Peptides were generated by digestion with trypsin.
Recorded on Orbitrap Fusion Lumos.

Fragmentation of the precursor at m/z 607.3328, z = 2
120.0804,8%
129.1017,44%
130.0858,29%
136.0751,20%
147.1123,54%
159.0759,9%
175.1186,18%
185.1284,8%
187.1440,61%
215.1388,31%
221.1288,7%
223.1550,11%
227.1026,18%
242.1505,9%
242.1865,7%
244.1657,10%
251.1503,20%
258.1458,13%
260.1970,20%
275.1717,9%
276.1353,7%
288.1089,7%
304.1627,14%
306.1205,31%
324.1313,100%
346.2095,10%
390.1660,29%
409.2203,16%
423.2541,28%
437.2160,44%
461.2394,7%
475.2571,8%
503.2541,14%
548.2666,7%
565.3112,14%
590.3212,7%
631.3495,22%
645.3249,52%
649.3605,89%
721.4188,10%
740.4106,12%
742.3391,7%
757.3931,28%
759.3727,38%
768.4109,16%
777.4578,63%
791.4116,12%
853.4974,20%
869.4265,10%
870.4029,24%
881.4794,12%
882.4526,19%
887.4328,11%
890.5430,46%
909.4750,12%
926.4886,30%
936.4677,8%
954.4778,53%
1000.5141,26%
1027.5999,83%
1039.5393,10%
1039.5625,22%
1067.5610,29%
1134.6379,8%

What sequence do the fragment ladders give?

At charge 2+, a precursor m/z of 607.3328 gives a neutral mass of 1212.651 Da.

y ladder as read from the C-terminus, with water plus a proton (19.018) as the base:
y1 147.1123: +128.0945 = K
y2 260.1970: +113.0847 = L/I
y(n) 649.3605: +389.1635 = an unread stretch
y(n) 777.4578: +128.0973 = K
y(n) 890.5430: +113.0852 = L/I
y(n) 1027.5999: +137.0569 = H
From the last y ion to the whole peptide (MH+): 186.06 = a gap, perhaps A + D, or E + G

The b-ion series, read from the N-terminus, with a start of 1.007 (one proton):
b(n) 324.1313: +323.1240 = a gap, perhaps H + W
b(n) 437.2160: +113.0847 = L/I
b(n) 565.3112: +128.0952 = K
b(n) 791.4116: +226.1004 = a gap, perhaps E + P
b(n) 954.4778: +163.0662 = Y
b(n) 1067.5610: +113.0832 = L/I
Step from the final b ion to the whole peptide (MH+ - H2O): 128.09 = K

Result: <gap 186.06>HLK<gap 226.1004>YLK, incomplete where a mass is shown. I and L are not distinguished.

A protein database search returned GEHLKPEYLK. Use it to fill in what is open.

The gap of 186.06 is GE, calculated 186.064.
The gap of 226.1004 is PE, calculated 226.095.
Its calculated mass is 1212.650 Da, and the precursor gives 1212.651.

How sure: 99%
What each peak is: 129.10 (y1-H2O+), 130.09 (y1-NH3+), 136.08 (immonium Y), 147.11 (y1+), 159.08 (a2+), 223.16 (internal HL-CO), 227.10 (internal PE), 242.19 (y2-H2O+), 251.15 (internal HL), 260.20 (y2+), 306.12 (b3-H2O+), 324.13 (b3+), 390.17 (internal PEY), 409.22 (a4+), 437.22 (b4+), 503.25 (internal PEYL), 565.31 (b5+), 631.35 (y5-H2O+), 649.36 (y5+), 777.46 (y6+), 791.41 (b7+), 890.54 (y7+), 936.47 (b8-H2O+), 954.48 (b8+), 1027.60 (y8+), 1039.56 (a9+), 1067.56 (b9+)
Probable co-eluting peptide: TIIQNPSDAQK, 2+, precursor 607.82. Ions: 215.14 (b2+), 275.17 (y2+), 346.21 (y3+), 461.24 (y4+), 548.27 (y5+), 645.32 (y6+), 759.37 (y7+), 887.43 (y8+), 1000.51 (y9+)